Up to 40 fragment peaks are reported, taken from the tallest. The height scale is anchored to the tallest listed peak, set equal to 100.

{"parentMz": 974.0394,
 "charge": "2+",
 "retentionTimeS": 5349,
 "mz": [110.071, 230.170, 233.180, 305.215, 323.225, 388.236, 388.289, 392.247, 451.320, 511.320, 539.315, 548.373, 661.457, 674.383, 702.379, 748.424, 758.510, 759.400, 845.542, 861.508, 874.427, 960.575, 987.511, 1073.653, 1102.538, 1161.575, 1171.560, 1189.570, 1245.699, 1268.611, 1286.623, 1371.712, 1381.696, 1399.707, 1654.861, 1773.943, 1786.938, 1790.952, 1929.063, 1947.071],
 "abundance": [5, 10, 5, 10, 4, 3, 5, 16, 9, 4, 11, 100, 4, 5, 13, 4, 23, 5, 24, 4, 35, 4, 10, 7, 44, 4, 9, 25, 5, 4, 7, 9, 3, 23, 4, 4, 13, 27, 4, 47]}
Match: [TMTpro]-SFYGDLDSPLPK[TMTpro] [99%]
Modified residues: a TMTpro tag on the N-terminus and a TMTpro tag on K12 | Precursor mass error: -0.2 ppm | Backbone bonds with an ion: 11 of 11 | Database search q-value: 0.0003 | Protein match: MTCL family member 3 (Mtcl3, A0ABK0L8H3) | Position in protein: 559-570 | Species: Rattus norvegicus | Neutral mass: 1946.064 Da | Order taken from the database: none
Fragment ions:
- y1, 451.320
- y2, 548.373
- y3, 661.457
- y4, 758.510
- y5, 845.542
- y6, 960.575
- y7, 1073.653
- y9, 1245.699
- b1, 392.247
- b2, 539.315
- b3, 702.379
- b4, 759.400
- b5, 874.427
- b6, 987.511
- b7, 1102.538
- b8, 1189.570
- b9, 1286.623
- b10, 1399.707
- b8-H2O, 1171.560
- b9-H2O, 1268.611
- b10-H2O, 1381.696
- a2, 511.320
- a3, 674.383
- a8, 1161.575
- a10, 1371.712
- prec, 1947.071
- intact tag, 305.215

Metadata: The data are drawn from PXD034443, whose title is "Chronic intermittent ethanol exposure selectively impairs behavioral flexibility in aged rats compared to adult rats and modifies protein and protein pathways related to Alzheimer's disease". Material from Rattus norvegicus was analysed. Conditions of this sample: material: hippocampus; time: young adult (8 weeks old at start); tmt mix: ethanol gavage and water gavage rats; fraction: 4. Enzyme: trypsin. Instrument = Q Exactive HF.